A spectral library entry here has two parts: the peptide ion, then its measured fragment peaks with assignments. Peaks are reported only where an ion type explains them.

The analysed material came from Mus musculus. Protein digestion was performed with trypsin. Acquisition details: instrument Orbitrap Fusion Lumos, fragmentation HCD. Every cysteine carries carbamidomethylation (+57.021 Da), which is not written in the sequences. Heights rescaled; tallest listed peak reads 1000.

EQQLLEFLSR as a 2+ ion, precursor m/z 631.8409
240.098, 629 = b2-H2O
258.107, 201 = b2
262.153, 202 = y2
368.157, 879 = b3-H2O
481.237, 222 = b4-H2O
522.303, 352 = y4
651.349, 681 = y5
764.430, 1000 = y6
877.518, 576 = y7
1005.577, 482 = y8
Confidence in the match: very high, 99%